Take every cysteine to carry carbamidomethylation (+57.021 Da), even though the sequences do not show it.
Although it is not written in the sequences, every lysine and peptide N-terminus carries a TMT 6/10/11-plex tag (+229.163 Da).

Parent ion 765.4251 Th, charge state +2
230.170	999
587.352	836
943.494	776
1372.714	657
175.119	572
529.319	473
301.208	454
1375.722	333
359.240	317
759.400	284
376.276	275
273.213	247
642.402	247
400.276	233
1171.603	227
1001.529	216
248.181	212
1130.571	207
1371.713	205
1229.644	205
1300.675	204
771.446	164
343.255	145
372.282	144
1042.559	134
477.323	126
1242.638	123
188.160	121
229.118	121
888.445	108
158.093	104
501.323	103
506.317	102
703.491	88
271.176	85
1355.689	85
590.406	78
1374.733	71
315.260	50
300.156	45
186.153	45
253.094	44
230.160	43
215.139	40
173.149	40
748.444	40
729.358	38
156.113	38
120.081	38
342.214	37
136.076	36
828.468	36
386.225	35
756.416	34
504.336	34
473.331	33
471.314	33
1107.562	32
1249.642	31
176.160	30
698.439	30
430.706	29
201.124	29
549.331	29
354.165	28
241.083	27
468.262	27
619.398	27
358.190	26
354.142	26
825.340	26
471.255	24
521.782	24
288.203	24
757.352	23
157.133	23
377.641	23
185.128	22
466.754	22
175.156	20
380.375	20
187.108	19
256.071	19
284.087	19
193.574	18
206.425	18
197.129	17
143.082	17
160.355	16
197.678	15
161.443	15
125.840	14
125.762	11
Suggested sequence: AVELEGDVEALR (prob. 99%)
Chemical formula: C63[13C]4H113N16[15N]O23
Precursor error: +3.7 ppm
Explained intensity: 66%
Backbone bonds with an ion: 11 of 11
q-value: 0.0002
Matched peaks: whole tag = 230.17 | y5 = 587.35 | b7 = 943.49 | y1 = 175.12 | b3 = 529.32 | b1 = 301.21 | y3 = 359.24 | y7 = 759.40 | a1 = 273.21 | b4 = 642.40 | b2 = 400.28 | b9 = 1171.60 | y9 = 1001.53 | y10 = 1130.57 | y11 = 1229.64 | b5 = 771.45 | a2 = 372.28 | b8 = 1042.56 | b10 = 1242.64 | VE internal = 229.12 | y8 = 888.45 | y1-NH3 = 158.09 | a3 = 501.32 | y2-NH3 = 271.18 | LEG internal = 300.16 | y3-NH3 = 342.21 | b6 = 828.47 | p-H2O²⁺ = 756.42 | VE-CO internal = 201.12 | y4-NH3 = 471.26 | y2 = 288.20 | AL-CO internal = 157.13 | AL internal = 185.13

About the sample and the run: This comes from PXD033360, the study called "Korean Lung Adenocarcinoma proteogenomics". The sample comes from Homo sapiens. Sample conditions: material: lung tissue; clinical group: never-smoker lung adenocarcinoma without EGFR or ALK alteration; extract: tryptic peptides, high-pH reversed-phase fraction, global proteome; fraction: 13. Protease: trypsin. Peptides were fragmented with HCD and the spectra were recorded on Q Exactive.